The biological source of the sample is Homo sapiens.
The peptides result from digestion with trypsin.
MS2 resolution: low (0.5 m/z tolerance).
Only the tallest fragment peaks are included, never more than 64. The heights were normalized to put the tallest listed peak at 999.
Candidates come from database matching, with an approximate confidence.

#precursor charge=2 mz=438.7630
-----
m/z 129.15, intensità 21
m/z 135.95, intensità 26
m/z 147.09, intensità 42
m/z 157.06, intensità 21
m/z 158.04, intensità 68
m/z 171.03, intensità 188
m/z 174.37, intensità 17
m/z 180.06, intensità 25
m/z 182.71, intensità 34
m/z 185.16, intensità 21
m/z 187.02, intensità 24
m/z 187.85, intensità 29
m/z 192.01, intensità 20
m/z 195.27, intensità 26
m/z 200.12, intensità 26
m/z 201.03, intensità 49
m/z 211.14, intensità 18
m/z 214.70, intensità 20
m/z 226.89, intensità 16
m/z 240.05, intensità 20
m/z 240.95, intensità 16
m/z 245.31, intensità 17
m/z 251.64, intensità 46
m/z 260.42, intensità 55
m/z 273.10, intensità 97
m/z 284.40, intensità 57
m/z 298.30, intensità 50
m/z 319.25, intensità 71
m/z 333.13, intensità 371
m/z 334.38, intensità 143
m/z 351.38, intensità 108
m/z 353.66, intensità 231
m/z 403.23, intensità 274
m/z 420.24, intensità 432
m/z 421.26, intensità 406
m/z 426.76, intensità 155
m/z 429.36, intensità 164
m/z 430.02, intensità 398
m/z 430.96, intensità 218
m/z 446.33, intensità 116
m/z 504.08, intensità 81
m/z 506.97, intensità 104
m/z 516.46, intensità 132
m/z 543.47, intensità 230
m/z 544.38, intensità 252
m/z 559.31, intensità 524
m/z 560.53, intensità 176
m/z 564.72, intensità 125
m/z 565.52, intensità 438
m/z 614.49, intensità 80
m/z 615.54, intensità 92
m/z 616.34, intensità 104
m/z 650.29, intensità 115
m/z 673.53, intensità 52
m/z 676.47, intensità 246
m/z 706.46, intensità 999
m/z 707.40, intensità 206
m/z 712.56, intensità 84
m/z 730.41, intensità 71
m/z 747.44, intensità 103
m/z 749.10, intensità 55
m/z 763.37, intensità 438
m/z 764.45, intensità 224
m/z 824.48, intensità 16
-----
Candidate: unknown